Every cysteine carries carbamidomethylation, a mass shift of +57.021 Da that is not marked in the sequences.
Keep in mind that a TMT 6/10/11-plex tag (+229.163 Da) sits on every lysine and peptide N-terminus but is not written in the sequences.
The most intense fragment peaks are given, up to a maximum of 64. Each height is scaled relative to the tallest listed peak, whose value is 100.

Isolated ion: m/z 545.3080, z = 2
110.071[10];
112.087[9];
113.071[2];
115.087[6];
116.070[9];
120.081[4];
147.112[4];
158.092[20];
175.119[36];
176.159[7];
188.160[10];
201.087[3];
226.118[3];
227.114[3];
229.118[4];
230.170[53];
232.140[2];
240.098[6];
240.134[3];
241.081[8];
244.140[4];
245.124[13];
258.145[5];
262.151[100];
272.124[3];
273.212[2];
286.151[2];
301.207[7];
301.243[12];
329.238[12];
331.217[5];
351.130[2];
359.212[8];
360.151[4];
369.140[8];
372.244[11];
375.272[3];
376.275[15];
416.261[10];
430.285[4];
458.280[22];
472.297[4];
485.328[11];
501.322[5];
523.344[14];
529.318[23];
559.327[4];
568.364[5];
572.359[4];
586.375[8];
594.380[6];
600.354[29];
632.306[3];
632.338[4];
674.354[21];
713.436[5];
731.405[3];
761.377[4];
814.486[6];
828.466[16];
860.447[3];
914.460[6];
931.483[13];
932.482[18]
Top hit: VEAALDSR
Conf.: confident, 99%
Formula: C43[13C]4H81N12[15N]O16
Monoisotopic mass: 1088.6029 Da
Precursor error: -1.3 ppm
Explained intensity: 58%
Cleavages seen: 7 of 7
Order not fixed by the main ion series: none
Marked peaks: y1 = 175.119, y2 = 262.151, y6 = 632.338, y7 = 761.377, b1 = 329.238, b2 = 458.280, b3 = 529.318, b4 = 600.354, b5 = 713.436, b6 = 828.466, y1-NH3 = 158.092, y2-H2O = 244.140, y2-NH3 = 245.124, y3-NH3 = 360.151, a1 = 301.243, a2 = 430.285, a3 = 501.322, a4 = 572.359, internal EA = 201.087, internal LD = 229.118, internal EAA = 272.124, immonium R-NH3 = 112.087, cleaved tag = 230.170

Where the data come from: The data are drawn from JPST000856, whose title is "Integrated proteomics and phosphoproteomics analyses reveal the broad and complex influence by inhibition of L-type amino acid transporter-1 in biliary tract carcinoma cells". Species: Homo sapiens. Sample details: strain: KKU-100; material: biliary tract cancer cells; extract: whole proteome. Digested with trypsin. These spectra were measured on Q Exactive.